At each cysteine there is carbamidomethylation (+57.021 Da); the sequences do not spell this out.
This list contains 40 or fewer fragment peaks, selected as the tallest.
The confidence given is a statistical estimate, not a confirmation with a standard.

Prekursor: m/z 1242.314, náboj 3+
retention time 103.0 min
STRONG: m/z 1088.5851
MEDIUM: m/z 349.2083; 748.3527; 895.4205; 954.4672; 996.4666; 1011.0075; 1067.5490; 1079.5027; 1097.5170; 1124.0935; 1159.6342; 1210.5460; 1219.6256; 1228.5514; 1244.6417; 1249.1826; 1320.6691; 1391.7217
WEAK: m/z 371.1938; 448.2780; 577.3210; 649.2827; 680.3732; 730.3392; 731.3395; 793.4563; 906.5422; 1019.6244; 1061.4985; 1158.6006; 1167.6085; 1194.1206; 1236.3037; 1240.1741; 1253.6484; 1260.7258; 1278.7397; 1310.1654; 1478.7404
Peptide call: EQIYDVFTTMPQNIQVILLSATMPSDVLEVTTK
Chance of being right: 90%
Modified residues: none
Theoretical neutral mass: 3723.8991 Da
Intensity explained: 68%
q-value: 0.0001
Neutral mass: 3723.920 Da
Annotation:
y3 349.2083
b3 371.1938
y4 448.2780
y5 577.3210
b5 649.2827
int. PQNIQV 680.3732
b6-H2O 730.3392
b6 748.3527
b7 895.4205
b8 996.4666
b9-H2O 1079.5027
y10 1088.5851
b9 1097.5170
b10-H2O 1210.5460
y11 1219.6256
b10 1228.5514
precursor-H2O+++ 1236.3037
y23-H2O++ 1240.1741
y23++ 1249.1826
y12 1320.6691
y13 1391.7217
y14 1478.7404

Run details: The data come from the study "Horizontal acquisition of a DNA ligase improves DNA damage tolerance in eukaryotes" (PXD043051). This one is from Adineta vaga. Conditions of this sample: material: whole animal soluble protein extract. enzyme=trypsin. Data acquired on timsTOF Pro.